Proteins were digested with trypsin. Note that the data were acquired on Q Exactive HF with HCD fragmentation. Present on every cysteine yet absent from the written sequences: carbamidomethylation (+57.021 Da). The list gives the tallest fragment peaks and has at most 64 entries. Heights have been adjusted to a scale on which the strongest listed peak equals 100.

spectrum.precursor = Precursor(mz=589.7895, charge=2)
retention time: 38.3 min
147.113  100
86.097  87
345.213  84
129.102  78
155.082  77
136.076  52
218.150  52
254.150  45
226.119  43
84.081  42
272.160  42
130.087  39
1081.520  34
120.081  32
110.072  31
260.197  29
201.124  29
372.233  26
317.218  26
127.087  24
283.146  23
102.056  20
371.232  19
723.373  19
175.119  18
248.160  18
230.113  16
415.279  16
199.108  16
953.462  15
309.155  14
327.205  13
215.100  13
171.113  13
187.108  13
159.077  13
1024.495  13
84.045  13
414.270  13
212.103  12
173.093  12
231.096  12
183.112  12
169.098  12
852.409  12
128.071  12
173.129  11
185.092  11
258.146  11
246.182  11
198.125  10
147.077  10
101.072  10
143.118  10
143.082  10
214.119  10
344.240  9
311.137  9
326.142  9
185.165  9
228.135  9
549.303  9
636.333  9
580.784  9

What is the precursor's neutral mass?
1177.564 Da, calculated as (m/z − 1.00728) × 2.

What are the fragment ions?
147.11 -> y1, 248.16 -> y2, 345.21 -> y3, 549.30 -> y5, 636.33 -> y6, 723.37 -> y7, 852.41 -> y8, 953.46 -> y9, 1024.50 -> y10, 1081.52 -> y11, 155.08 -> b2, 226.12 -> b3, 129.10 -> y1-H2O, 130.09 -> y1-NH3, 327.21 -> y3-H2O, 309.16 -> b4-H2O, 127.09 -> a2, 198.13 -> a3, 580.78 -> prec-H2O²⁺, 212.10 -> int(GAT-H2O), 230.11 -> int(GAT), 84.05 -> immonium E-H2O, 84.08 -> immonium K-NH3, 102.06 -> immonium E, 120.08 -> immonium F

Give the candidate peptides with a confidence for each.
PGATESSGFPTK (probable, 90%)

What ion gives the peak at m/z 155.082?
At m/z 155.082 the ion is b2, which denotes the first 2 residues (PG), charge 1+.

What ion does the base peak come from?
The ion at m/z 147.113 is y1, corresponding to the last residue (K), charge 1+.

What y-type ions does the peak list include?
y1, y2, y3, y5, y6, y7, y8, y9, y10 and y11.